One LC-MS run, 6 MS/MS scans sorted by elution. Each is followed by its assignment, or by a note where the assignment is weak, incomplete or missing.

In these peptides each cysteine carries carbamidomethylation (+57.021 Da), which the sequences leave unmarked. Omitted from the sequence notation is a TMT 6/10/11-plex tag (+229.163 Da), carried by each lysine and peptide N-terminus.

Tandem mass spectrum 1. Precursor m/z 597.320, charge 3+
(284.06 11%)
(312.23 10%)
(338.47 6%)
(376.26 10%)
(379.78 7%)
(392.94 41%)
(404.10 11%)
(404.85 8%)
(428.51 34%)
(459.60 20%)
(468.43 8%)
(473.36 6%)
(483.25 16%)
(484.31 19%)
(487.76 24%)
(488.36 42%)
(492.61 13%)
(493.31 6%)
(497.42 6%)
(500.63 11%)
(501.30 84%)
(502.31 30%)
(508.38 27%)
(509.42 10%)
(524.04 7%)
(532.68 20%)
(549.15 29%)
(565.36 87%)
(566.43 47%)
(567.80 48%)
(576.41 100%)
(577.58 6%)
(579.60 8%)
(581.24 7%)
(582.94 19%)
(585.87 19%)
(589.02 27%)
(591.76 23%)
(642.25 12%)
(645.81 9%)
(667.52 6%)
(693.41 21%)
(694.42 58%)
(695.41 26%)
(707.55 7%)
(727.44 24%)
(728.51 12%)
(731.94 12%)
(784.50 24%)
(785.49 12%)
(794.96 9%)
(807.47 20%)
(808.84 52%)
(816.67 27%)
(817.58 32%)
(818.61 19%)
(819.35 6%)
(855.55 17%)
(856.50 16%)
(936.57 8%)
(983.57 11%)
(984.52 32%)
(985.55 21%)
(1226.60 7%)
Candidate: DGVPEGAQLQ[Deamidated]GPVHR, probable; alternatively DGVPEGAQ[Deamidated]LQGPVHR, outside chance
Too few site-determining ions to place the modification firmly.
Assignments for the leading candidate: 312.23 (y2) | 428.51 (b7^2) | 468.43 (y8^2) | 473.36 (a3) | 492.61 (b8^2) | 501.30 (b3) | 502.31 (b3 13C) | 508.38 (y4) | 509.42 (y4 13C) | 532.68 (y10^2) | 549.15 (b9^2) | 565.36 (y5) | 645.81 (y12^2) | 694.42 (y6) | 695.41 (y6 13C) | 727.44 (b5) | 728.51 (b5 13C) | 784.50 (b6) | 785.49 (b6 13C) | 807.47 (y7) | 808.84 (b14^2) | 855.55 (b7) | 983.57 (b8)

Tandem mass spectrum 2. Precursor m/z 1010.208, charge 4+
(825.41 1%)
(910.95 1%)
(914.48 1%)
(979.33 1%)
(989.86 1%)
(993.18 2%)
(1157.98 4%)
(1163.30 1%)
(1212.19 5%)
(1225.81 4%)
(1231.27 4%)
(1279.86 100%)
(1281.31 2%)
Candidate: M[Oxidation]GDMGPRGAINMGDAFSPAPAGNQGPPPMMGMNMNNR via the M+3 peak, outside chance; alternatively MGDM[Oxidation]GPRGAINMGDAFSPAPAGNQGPPPMMGMNMNNR via the M+3 peak, outside chance; alternatively MGDMGPRGAINM[Oxidation]GDAFSPAPAGNQGPPPMMGMNMNNR via the M+3 peak, outside chance; alternatively MGDMGPRGAINMGDAFSPAPAGNQGPPPM[Oxidation]MGMNMNNR via the M+3 peak, outside chance
Too few site-determining ions to place the modification firmly.
Assignments for the leading candidate: 1231.27 (b23^2) | 1279.86 (y25^2)

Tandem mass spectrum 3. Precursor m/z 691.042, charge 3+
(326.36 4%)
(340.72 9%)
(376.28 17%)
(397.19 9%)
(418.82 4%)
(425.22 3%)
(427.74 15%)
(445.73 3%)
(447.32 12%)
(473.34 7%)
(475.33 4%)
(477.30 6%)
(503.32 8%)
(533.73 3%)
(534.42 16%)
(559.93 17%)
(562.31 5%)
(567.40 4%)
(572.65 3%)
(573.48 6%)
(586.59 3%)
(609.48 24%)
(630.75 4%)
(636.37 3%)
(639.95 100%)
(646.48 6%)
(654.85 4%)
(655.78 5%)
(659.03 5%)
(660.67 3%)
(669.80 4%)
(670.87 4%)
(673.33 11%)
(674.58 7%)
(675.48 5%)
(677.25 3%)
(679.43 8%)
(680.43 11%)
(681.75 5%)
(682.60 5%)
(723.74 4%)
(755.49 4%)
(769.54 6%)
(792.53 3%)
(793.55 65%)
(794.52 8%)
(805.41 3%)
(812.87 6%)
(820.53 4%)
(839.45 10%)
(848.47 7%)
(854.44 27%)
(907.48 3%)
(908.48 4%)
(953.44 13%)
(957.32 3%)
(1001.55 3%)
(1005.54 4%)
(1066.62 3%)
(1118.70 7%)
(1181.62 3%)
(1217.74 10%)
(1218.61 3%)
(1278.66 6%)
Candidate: AHEILPN[Deamidated]LVCCSAK, secure
Assignments: 340.72 (b4^2) | 376.28 (y1) | 397.19 (b5^2) | 427.74 (y5^2) | 447.32 (y2) | 477.30 (y6^2) | 503.32 (b7^2) | 533.73 (y7^2) | 534.42 (y3) | 559.93 (b8^2) | 567.40 (b3) | 609.48 (b9^2) | 639.95 (y9^2) | 680.43 (b4) | 769.54 (b11^2) | 793.55 (b5) | 794.52 (b5 13C) | 839.45 (b13-18^2) | 848.47 (b13^2) | 854.44 (y5) | 953.44 (y6) | 1005.54 (b7) | 1066.62 (y7) | 1118.70 (b8) | 1181.62 (y8) | 1217.74 (b9) | 1218.61 (b9 13C) | 1278.66 (y9)

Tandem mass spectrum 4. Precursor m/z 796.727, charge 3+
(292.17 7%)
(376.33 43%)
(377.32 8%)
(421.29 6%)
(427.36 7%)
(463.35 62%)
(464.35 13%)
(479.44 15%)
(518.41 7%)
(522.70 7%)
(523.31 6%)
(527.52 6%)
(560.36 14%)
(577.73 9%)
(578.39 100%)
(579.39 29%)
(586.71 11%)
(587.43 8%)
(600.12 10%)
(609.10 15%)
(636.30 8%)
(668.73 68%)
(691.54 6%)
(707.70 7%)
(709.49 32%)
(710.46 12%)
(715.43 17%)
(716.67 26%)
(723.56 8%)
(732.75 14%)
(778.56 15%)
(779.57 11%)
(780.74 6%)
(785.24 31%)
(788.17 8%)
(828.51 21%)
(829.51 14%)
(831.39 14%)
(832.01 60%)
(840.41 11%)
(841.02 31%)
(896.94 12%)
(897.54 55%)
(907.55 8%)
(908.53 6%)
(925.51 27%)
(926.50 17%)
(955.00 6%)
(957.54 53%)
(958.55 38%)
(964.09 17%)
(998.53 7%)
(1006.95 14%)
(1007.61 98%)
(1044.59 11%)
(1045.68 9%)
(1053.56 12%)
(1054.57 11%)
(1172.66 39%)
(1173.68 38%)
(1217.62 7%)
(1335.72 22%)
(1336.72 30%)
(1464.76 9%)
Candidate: INEELESQYQQ[Deamidated]SMDSK, favoured; alternatively INEELESQYQ[Deamidated]QSMDSK, outside chance
Too few site-determining ions to place the modification firmly.
Assignments for the leading candidate: 376.33 (y1) | 377.32 (y1 13C) | 463.35 (y2) | 464.35 (y2 13C) | 479.44 (b6^2) | 527.52 (y7^2) | 560.36 (y3-18) | 578.39 (y3) | 579.39 (y3 13C) | 586.71 (b8^2) | 609.10 (y8^2) | 668.73 (b9^2) | 691.54 (y4-18) | 709.49 (y4) | 710.46 (y4 13C) | 715.43 (b4) | 716.67 (y10^2) | 723.56 (b10-18^2) | 732.75 (b10^2) | 788.17 (b11-18^2) | 828.51 (b5) | 829.51 (b5 13C) | 831.39 (b12-18^2) | 840.41 (b12^2) | 896.94 (b13-18^2) | 907.55 (y6-18) | 925.51 (y6) | 926.50 (y6 13C) | 957.54 (b6) | 958.55 (b6 13C) | 1006.95 (b15^2) | 1044.59 (b7) | 1045.68 (b7 13C) | 1053.56 (y7) | 1172.66 (b8) | 1335.72 (b9)

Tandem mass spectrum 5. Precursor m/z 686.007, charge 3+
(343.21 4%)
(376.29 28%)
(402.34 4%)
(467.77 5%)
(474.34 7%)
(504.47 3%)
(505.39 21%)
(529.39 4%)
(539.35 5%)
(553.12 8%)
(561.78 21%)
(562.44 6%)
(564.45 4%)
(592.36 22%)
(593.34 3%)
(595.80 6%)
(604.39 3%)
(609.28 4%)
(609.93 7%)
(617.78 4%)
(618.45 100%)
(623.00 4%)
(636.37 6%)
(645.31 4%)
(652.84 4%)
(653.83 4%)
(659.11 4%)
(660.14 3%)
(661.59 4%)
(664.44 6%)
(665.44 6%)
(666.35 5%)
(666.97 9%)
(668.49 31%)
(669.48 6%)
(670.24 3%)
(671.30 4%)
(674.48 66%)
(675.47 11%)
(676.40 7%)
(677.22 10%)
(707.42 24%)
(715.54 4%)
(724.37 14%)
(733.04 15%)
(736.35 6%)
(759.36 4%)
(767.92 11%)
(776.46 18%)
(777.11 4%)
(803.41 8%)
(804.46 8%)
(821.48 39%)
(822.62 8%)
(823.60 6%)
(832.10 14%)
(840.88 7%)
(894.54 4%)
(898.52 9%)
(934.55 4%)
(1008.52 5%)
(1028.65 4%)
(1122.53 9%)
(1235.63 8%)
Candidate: LGEM[Oxidation]W[Dioxidation]NNLNDSEK, probable
Assignments: 343.21 (b1) | 376.29 (y1) | 467.77 (y6^2) | 505.39 (y2) | 529.39 (b3) | 561.78 (b7^2) | 592.36 (y3) | 593.34 (y3 13C) | 618.45 (b8^2) | 707.42 (y4) | 733.04 (b10^2) | 776.46 (b11^2) | 803.41 (y5-18) | 821.48 (y5) | 822.62 (y5 13C) | 832.10 (b12-18^2) | 840.88 (b12^2) | 894.54 (b5) | 934.55 (y6) | 1008.52 (b6) | 1122.53 (b7) | 1235.63 (b8)

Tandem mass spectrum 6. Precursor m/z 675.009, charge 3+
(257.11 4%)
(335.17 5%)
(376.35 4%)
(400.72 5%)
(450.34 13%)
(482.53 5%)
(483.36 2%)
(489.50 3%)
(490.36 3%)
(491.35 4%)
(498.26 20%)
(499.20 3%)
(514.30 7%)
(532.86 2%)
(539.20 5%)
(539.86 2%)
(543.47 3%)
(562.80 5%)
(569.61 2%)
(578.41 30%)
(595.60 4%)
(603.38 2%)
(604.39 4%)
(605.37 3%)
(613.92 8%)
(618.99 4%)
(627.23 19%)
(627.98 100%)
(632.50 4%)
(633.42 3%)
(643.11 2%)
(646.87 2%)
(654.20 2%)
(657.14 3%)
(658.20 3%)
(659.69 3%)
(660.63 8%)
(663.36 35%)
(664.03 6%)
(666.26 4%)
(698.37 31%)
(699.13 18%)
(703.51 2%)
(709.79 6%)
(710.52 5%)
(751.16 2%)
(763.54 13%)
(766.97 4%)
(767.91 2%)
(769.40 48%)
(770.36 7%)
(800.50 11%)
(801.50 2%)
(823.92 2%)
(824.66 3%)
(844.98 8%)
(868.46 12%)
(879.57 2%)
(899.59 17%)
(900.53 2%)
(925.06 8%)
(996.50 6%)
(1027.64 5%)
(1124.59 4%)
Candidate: ELAQ[Deamidated]QVQQVAAEYCR, uncertain; alternatively ELAQQ[Deamidated]VQQVAAEYCR, uncertain
Too few site-determining ions to place the modification firmly.
Assignments for the leading candidate: 335.17 (y2) | 450.34 (b6^2) | 498.26 (y3) | 499.20 (y3 13C) | 514.30 (b7^2) | 543.47 (b3) | 562.80 (y9^2) | 578.41 (b8^2) | 627.23 (y4) | 627.98 (b9^2) | 663.36 (b10^2) | 698.37 (y5) | 763.54 (b12^2) | 769.40 (y6) | 770.36 (y6 13C) | 800.50 (b5) | 801.50 (b5 13C) | 844.98 (b13^2) | 868.46 (y7) | 899.59 (b6) | 900.53 (b6 13C) | 925.06 (b14^2) | 996.50 (y8) | 1027.64 (b7) | 1124.59 (y9)

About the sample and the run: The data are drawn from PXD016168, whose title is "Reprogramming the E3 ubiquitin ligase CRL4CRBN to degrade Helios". The sample derives from Homo sapiens. The sample: run type: fraction series; strain: Jurkat; material: cells; health: T-cell acute lymphoblastic leukemia cell line; time: 4 hours; tmt channels: vehicle (DMSO) x3, ALV1 1 µM, ALV2 1 µM; fraction: 24. Digest: trypsin. Spectra from Orbitrap Fusion Lumos, fragmentation method CID. Fragment tolerance: 0.5 m/z.